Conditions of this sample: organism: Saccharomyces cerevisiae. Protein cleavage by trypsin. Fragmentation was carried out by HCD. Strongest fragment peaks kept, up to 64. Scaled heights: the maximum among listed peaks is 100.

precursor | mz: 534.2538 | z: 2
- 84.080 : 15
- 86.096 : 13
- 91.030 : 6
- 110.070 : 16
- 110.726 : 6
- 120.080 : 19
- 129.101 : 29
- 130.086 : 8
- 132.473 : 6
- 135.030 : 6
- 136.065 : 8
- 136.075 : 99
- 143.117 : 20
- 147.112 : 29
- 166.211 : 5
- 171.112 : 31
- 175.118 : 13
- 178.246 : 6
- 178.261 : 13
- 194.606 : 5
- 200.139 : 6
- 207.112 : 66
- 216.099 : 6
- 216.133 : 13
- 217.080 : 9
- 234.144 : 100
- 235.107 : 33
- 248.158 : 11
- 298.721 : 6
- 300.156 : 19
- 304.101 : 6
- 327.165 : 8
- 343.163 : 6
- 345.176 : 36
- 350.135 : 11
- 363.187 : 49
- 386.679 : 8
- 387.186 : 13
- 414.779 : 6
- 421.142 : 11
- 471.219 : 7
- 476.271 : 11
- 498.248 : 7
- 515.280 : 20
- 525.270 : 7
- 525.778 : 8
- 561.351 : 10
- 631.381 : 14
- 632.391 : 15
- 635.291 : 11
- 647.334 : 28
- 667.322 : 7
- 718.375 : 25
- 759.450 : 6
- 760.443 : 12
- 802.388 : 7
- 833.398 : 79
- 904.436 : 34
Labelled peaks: 147.112 -> y1 +K, 248.158 -> y2 +T, 363.187 -> y3 +D, 476.271 -> y4 +I, 647.334 -> y6 +GN, 718.375 -> y7 +A, 833.398 -> y8 +D, 904.436 -> y9 +A, 235.107 -> b2 +YA, 350.135 -> b3 +D, 129.101 -> y1-H2O, 130.086 -> y1-NH3, 345.176 -> y3-H2O, 207.112 -> a2, 217.080 -> int(DT), 343.163 -> int(NID), 84.080 -> imm. K-NH3, 86.096 -> imm. L/I, 136.075 -> imm. Y
Peptide candidates:
- YADAGNIDTK (firm, 99%)
Modifications: none; Chemical formula: C45H70N12O18; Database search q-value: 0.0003; Order taken from the database: G5-N6